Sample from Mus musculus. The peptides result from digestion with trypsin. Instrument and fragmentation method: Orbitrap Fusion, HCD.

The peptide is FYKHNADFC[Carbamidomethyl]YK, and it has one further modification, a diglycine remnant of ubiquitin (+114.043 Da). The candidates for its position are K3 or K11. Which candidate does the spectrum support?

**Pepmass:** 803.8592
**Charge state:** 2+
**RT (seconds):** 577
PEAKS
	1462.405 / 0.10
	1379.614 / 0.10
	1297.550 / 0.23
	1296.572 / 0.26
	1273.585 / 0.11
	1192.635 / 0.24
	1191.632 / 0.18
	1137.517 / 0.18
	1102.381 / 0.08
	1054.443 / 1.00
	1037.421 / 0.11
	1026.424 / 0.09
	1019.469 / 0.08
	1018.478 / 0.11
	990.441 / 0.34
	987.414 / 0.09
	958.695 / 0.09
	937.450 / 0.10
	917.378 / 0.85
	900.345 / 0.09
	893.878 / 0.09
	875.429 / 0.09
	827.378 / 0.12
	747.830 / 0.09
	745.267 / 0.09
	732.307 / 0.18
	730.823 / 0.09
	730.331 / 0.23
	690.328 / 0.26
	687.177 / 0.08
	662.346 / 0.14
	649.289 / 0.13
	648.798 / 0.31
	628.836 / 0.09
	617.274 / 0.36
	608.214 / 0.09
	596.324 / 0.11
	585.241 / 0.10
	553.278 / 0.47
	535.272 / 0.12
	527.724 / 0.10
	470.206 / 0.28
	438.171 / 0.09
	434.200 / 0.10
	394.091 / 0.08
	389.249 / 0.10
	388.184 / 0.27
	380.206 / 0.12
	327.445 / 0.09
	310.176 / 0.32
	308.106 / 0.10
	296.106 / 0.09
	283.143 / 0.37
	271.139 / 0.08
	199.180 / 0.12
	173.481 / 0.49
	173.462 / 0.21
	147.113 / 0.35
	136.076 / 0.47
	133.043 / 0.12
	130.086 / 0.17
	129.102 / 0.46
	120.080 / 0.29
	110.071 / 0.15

b3 at 553.278, y4 at 617.274 and y8 at 1054.443: consistent with K3, not with K11. K3 is the modified position, so the peptide reads FYK[GG]HNADFC[Carbamidomethyl]YK.

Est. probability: 0.99
Interpreted peaks:
immonium H 110.071
immonium F 120.080
y1-H2O 129.102
y1-NH3 130.086
immonium C(cam) 133.043
immonium Y 136.076
y1 147.113
a2 283.143
internal-FC[Carbamidomethyl] 308.106
y2 310.176
internal-K[GG]H 380.206
internal-HNAD 438.171
y3 470.206
y8²⁺ 527.724
b3-H2O 535.272
b3 553.278
y4 617.274
y9²⁺ 648.798
b4 690.328
y10²⁺ 730.331
y5 732.307
b6 875.429
y7-NH3 900.345
y7 917.378
b7 990.441
y8-NH3 1037.421
y8 1054.443
b8 1137.517
y9 1296.572
b9 1297.550